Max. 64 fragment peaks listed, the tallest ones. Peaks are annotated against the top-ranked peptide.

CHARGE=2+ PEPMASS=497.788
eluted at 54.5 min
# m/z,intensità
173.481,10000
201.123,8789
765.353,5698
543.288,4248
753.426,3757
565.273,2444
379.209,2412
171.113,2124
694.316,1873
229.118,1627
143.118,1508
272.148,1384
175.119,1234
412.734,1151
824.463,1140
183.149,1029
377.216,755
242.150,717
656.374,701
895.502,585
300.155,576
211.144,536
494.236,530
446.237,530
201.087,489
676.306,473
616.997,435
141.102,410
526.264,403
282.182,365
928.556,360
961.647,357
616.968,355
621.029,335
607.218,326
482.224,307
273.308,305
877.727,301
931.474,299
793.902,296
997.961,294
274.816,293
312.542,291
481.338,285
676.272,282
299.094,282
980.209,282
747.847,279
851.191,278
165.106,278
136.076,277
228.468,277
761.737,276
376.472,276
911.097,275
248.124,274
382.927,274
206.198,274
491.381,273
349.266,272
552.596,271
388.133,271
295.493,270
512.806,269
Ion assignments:
mz,ion
175.119,y(1)
446.237,y(4)
543.288,y(5)
272.148,y(5)(2+)
656.374,y(6)
753.426,y(7)
377.216,y(7)(2+)
824.463,y(8)
412.734,y(8)(2+)
895.502,y(9)
171.113,b(2)
242.150,b(3)
526.264,y(5)-NH3
143.118,a(2)
282.182,internal-APL
Likeliest peptide: VAAPLPGVDR
Est. probability: 99%
Theoretical neutral mass: 993.5607 Da; Source protein: NADP-dependent oxidoreductase domain-containing protein (CHLRE_17g699900v5, A0A2K3CNV0); Species: Chlamydomonas reinhardtii
Likely interfering peptide: DIAEADFGR (2+), giving b(2) 229.118, b(3) 300.155, y(3) 379.209, y(4) 494.236, y(5) 565.273, y(6) 694.316, y(7) 765.353

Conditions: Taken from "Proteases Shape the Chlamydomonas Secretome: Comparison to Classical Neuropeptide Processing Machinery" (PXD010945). The specimen is from Chlamydomonas reinhardtii. Experimental condition: material: soluble secretome of mating gametes; extract: SDS-PAGE gel slice, tryptic digest. The proteins underwent trypsin digestion. The measurements used Orbitrap Fusion as the mass spectrometer and HCD for fragmentation.